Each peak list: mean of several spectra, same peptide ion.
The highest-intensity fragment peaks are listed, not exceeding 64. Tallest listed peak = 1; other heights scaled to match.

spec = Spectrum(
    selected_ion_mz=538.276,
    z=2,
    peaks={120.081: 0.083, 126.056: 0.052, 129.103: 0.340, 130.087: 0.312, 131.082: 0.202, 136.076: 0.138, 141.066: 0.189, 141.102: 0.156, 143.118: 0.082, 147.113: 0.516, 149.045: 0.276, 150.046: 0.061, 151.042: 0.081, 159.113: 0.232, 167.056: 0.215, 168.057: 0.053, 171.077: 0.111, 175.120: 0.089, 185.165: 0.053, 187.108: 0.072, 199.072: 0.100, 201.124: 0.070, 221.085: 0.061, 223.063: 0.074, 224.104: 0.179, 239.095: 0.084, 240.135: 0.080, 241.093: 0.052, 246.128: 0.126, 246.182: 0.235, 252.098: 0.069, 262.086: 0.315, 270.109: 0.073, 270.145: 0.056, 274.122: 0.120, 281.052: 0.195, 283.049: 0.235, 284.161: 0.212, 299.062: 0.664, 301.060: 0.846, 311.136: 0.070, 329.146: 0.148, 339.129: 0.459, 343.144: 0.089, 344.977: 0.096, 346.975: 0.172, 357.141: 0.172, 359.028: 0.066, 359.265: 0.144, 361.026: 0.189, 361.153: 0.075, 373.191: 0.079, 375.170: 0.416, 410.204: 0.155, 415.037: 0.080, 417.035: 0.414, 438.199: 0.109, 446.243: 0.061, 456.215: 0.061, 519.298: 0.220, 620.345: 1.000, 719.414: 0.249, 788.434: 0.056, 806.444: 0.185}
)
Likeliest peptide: E[Glu->pyro-Glu]SASVTC[Carbamidomethyl]LVK, 99%
Modified residues: cyclisation to pyroglutamate on E1 and carbamidomethylation on C7
Chemical formula: C45H78N12O16S
Calculated monoisotopic mass: 1074.5379 Da
Explained intensity: 44%
Backbone bonds with an ion: 8 of 9
Fragment assignments: 129.103 (y1-H2O), 130.087 (y1-NH3), 147.113 (y1), 171.077 (a2), 199.072 (b2), 246.182 (y2), 252.098 (b3-H2O), 270.109 (b3), 329.146 (a4), 339.129 (b4-H2O), 343.144 (int. VTC[Carbamidomethyl]-H2O), 357.141 (b4), 359.265 (y3), 361.153 (int. VTC[Carbamidomethyl]), 373.191 (int. C[Carbamidomethyl]LV), 375.170 (int. TC[Carbamidomethyl]L), 438.199 (b5-H2O), 456.215 (b5), 519.298 (y4), 620.345 (y5), 719.414 (y6), 788.434 (y7-H2O), 806.444 (y7)

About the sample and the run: Sample: Escherichia coli. Fragmentation: HCD.